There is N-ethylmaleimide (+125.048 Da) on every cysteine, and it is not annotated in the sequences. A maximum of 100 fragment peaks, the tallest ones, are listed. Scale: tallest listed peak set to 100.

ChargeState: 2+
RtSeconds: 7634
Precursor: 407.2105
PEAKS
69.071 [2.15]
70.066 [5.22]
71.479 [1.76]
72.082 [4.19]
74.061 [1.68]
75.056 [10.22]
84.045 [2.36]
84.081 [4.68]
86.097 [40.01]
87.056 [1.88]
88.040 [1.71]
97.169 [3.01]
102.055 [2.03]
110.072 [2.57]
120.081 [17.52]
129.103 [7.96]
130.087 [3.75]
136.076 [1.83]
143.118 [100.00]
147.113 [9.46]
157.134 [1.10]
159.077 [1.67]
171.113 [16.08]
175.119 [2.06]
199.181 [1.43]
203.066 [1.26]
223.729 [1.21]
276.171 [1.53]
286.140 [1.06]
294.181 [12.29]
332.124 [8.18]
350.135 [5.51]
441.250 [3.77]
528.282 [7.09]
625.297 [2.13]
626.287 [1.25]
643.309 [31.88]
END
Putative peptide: GIDSFFK
Confidence: 99%
Molecular formula: C39H56N8O11 | Calculated monoisotopic mass: 812.4069 Da | Precursor mass error: -0.5 ppm | Bonds covered: 5 of 6 | From protein: Replication factor C subunit 1 (Gnf1, P35600) | Residues: 4-10 | Species: Drosophila melanogaster | Residues whose order the peaks leave open: G1-I2
Matched peaks: 84.081 [imm K-NH3]; 86.097 [imm L/I]; 88.040 [imm D]; 120.081 [imm F]; 129.103 [y1-H2O]; 130.087 [y1-NH3]; 143.118 [a2]; 147.113 [y1]; 171.113 [b2]; 203.066 [DS internal]; 276.171 [y2-H2O]; 286.140 [b3]; 294.181 [y2]; 332.124 [DSF-H2O internal]; 350.135 [DSF internal]; 441.250 [y3]; 528.282 [y4]; 625.297 [y5-H2O]; 626.287 [y5-NH3]; 643.309 [y5]

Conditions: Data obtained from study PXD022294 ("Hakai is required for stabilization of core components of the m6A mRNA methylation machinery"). Biological source: Drosophila melanogaster. Recorded for this sample: strain: S2R+; material: cells; genotype: control knockdown (lacZ dsRNA). Proteins were proteolysed with trypsin. Spectra were recorded on Q Exactive Plus using HCD fragmentation.